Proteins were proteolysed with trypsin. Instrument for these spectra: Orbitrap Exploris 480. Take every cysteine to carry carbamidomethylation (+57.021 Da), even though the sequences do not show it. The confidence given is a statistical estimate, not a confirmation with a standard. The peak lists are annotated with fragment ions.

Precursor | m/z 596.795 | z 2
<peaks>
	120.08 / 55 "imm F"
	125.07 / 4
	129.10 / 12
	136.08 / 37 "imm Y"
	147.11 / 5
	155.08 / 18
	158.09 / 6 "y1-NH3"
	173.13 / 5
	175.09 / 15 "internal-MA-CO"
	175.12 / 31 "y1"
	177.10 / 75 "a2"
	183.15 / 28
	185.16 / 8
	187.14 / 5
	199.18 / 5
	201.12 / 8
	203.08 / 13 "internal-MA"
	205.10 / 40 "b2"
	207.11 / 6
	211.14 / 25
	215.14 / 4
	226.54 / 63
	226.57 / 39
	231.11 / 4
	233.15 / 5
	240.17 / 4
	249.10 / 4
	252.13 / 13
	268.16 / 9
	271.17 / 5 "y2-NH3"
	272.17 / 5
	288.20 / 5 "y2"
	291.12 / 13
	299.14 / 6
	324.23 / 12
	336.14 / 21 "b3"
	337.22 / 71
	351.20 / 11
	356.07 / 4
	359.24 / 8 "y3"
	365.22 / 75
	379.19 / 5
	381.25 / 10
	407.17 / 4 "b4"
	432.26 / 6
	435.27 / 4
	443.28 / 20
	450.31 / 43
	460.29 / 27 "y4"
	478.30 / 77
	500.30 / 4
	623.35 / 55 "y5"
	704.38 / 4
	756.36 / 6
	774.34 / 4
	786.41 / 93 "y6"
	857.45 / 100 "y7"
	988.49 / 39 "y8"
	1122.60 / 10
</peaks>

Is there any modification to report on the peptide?
No, nothing to report.

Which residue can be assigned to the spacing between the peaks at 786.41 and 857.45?
A difference of 71.04 is observed; it matches alanine (A), residue mass 71.04.

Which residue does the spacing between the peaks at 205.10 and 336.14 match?
The peaks are 131.04 apart, matching methionine (M) with residue mass 131.04.

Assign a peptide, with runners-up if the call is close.
GFMAYYTALR [secure]

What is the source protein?
Peptidase S8 (CBS1_04240, A0ABX5QRB4), residues 540 to 549.

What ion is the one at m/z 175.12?
The m/z 175.12 peak is y1, meaning the last residue (R), charge 1+.

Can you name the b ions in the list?
b2, b3 and b4.

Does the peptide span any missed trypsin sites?
Zero.